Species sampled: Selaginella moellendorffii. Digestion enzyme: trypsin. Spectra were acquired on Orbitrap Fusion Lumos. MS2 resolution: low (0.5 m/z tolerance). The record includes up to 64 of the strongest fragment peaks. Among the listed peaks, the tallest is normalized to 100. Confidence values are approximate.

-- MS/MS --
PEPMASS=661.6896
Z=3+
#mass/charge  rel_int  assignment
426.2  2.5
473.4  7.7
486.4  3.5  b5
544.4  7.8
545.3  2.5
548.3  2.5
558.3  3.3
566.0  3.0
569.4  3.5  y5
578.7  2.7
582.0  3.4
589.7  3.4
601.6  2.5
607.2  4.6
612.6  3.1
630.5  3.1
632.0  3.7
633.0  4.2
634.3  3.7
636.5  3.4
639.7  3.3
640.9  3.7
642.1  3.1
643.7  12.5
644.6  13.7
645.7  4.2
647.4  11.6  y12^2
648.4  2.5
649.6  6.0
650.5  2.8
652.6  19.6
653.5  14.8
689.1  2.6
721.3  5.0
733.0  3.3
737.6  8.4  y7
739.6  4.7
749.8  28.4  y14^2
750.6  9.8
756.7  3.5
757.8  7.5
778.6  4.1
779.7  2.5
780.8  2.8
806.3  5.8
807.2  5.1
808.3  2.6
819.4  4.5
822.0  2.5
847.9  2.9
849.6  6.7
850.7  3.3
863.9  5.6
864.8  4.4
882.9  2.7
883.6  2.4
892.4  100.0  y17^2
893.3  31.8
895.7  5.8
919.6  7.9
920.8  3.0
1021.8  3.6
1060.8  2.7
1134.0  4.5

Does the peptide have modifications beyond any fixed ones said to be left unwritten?
None.

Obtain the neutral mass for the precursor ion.
Neutral mass = 3 × (m/z − 1.00728) = 1982.047 Da.

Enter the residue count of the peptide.
A total of 19 residues.

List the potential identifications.
SLGDLGFSQEVIPAHVSVK (very strong)

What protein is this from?
Carbamoyl phosphate synthase arginine-specific large chain, chloroplastic (SELMODRAFT_440891, D8RF71), residues 981 to 999 (shared; other genes: 1).

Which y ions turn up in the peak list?
y5, y7, y12, y14 and y17.

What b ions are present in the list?
b5.

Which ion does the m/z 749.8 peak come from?
m/z 749.8 is y14^2: the last 14 residues (GFSQEVIPAHVSVK), charge 2+.